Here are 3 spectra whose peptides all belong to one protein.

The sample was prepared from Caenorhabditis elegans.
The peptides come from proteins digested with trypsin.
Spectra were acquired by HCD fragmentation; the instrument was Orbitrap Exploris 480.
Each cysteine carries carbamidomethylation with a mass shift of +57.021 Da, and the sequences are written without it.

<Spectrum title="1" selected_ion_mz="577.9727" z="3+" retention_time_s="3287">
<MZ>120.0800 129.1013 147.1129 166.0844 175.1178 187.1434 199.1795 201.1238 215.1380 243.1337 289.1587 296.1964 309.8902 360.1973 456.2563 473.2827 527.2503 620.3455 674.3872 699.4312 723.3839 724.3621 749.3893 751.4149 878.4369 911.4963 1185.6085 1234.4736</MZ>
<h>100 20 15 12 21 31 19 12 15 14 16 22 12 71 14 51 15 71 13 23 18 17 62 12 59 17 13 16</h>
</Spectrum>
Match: LNQNGITLEEFLANR
Est. probability: 0.99
Runners-up: -
Peaks accounted for:
120.0800	imm(F)
175.1178	y1
187.1434	int. IT-CO
215.1380	int. IT
243.1337	int. LE
289.1587	y2
360.1973	y3
456.2563	y4-NH3
473.2827	y4
527.2503	b5
620.3455	y5
723.3839	b7-H2O
724.3621	b7-NH3
749.3893	y6
878.4369	y7

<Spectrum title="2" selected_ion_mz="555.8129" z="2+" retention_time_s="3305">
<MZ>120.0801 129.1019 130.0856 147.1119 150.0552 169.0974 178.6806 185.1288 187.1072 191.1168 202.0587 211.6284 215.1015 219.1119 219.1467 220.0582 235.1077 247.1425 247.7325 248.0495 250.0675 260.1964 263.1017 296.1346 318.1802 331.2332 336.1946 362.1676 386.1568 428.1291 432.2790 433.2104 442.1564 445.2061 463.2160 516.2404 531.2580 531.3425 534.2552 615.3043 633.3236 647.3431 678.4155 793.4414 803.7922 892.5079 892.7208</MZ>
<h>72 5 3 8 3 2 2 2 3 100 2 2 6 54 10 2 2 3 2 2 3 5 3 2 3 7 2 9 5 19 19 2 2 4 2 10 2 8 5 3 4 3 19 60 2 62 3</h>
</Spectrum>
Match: AFVDFVTALK
Est. probability: 0.99
Runners-up: -
Peaks accounted for:
120.0801	imm(F)
129.1019	y1-H2O
130.0856	y1-NH3
147.1119	y1
185.1288	int. AL
187.1072	int. VD-CO
191.1168	a2
215.1015	int. VD
219.1119	b2
219.1467	int. FV-CO
235.1077	int. DF-CO
247.1425	int. FV
260.1964	y2
263.1017	int. DF
318.1802	b3
331.2332	y3
362.1676	int. FVD
432.2790	y4
433.2104	b4
463.2160	int. DFVT
531.3425	y5
678.4155	y6
793.4414	y7
892.5079	y8

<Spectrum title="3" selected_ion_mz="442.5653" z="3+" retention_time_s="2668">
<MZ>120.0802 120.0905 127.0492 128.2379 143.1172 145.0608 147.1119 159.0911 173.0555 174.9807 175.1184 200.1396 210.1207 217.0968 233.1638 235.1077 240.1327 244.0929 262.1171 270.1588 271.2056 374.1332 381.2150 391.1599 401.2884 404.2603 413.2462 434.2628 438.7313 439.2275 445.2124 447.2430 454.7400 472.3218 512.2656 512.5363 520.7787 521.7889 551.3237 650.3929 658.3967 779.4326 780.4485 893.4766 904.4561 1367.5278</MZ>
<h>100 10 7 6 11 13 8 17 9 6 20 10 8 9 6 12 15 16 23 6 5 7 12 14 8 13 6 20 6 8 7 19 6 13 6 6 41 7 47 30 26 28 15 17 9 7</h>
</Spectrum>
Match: DGIFNEVFTKR
Est. probability: 0.99
Runners-up: -
Peaks accounted for:
120.0802	imm(F)
145.0608	a2
173.0555	b2
175.1184	y1
244.0929	int. NE
262.1171	int. FN
381.2150	y6-H2O++
391.1599	int. FNE
404.2603	y3
438.7313	y7-NH3++
447.2430	y7++
512.2656	y8-NH3++
520.7787	y8++
551.3237	y4
650.3929	y5
779.4326	y6
893.4766	y7

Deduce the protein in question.
Serine/threonine-protein phosphatase 2A regulatory subunit rsa-1 (rsa-1, O02217).

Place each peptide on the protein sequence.
DGIFNEVFTKR (267-277), AFVDFVTALK (294-303), LNQNGITLEEFLANR (367-381).

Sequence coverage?
9%, that is 36 of 404 residues.